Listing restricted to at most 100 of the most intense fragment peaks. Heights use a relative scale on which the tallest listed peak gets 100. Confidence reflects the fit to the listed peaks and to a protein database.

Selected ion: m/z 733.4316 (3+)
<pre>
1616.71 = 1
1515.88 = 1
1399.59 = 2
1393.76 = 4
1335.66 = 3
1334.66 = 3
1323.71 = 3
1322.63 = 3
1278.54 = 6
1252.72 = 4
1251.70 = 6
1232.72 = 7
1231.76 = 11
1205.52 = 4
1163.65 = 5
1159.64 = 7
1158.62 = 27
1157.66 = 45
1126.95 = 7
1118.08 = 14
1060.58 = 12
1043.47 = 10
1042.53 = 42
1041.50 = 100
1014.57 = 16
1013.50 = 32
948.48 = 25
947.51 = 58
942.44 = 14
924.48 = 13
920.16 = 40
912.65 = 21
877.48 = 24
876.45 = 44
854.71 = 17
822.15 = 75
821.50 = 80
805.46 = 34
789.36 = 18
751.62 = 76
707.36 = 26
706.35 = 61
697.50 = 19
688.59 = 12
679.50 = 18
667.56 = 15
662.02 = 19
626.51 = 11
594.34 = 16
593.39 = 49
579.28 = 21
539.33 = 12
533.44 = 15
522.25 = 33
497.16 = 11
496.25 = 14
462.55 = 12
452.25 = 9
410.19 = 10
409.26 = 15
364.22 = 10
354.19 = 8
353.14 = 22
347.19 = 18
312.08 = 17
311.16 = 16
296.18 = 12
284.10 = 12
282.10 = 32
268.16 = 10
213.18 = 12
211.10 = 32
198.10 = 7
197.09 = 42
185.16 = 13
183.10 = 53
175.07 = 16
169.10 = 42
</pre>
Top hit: FGGIPRQVSVPLAAVLAIYAR (0.99)
Elemental formula: C103H168N28O25
Calculated monoisotopic mass: 2197.2735 Da
Precursor mass error: -0.3 ppm
Intensity explained: 47%
Backbone bonds with an ion: 12 of 20
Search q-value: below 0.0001
Stretches of unproven order: F1-I4, P5-S9, Y19-A20
Fragment annotation:
y1 175.07
y3 409.26
y4 522.25
y5 593.39
y6 706.35
y7 805.46
y8 876.45
y9 947.51
y10 1060.58
y11 1157.66
y11++ 579.28
y17++ 912.65
b9 942.44
b10 1041.50
b12 1251.70
b12++ 626.51
b13 1322.63
b13++ 662.02
b14 1393.76
b14++ 697.50
b9-H2O 924.48
b14-H2O++ 688.59
a4 347.19
y5 isotope 594.34
y6 isotope 707.36
y8 isotope 877.48
y9 isotope 948.48
b10 isotope 1042.53
y11 isotope 1158.62
b12 isotope 1252.72
b13 isotope 1323.71

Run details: Protease for the digest: trypsin. Setup: Orbitrap Fusion, HCD. Expect fragment mass errors of up to 0.5 m/z.